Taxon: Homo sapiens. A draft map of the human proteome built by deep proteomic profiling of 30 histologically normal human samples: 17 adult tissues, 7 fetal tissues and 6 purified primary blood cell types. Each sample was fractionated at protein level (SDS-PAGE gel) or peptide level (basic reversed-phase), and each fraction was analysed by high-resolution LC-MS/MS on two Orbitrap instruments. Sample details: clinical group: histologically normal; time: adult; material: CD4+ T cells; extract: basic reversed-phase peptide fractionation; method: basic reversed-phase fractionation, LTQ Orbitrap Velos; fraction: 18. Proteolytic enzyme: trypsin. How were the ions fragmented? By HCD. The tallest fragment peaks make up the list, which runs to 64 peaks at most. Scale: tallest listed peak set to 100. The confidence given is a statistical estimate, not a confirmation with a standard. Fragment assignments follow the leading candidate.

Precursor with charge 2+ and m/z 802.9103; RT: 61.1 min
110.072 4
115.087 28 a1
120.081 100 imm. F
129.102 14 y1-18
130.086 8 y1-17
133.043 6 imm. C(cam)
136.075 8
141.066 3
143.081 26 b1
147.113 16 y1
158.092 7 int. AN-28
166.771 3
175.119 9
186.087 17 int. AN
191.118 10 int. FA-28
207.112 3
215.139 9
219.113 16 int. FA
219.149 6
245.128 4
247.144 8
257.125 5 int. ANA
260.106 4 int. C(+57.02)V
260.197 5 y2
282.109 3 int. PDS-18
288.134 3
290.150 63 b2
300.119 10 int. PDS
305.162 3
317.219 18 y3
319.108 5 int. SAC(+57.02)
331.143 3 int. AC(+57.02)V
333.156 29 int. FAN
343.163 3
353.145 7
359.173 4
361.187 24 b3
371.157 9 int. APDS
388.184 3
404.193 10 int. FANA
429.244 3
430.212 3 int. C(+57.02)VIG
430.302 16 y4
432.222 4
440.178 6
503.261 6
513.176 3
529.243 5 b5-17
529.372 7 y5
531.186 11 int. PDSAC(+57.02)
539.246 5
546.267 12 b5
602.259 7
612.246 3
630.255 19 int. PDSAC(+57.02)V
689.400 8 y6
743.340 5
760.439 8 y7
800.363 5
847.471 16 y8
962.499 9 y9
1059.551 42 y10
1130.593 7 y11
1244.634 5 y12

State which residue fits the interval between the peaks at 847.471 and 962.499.
They sit 115.028 apart, and that matches aspartate (D) (residue mass 115.027).

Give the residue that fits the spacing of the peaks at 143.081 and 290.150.
Peak-to-peak difference 147.069; matches phenylalanine (F), residue mass 147.068.

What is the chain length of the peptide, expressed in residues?
Residues: 15.

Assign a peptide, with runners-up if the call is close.
1. (+43.01)-VFANAPDSAC(+57.02)VIGLK: near certain, 99%

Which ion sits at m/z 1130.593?
m/z 1130.593: y11, the last 11 residues (APDSACVIGLK), charge 1+.

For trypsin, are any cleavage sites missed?
Missed sites: 0.

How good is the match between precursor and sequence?
m/z (calc) = 802.9087; error = +2.0 ppm.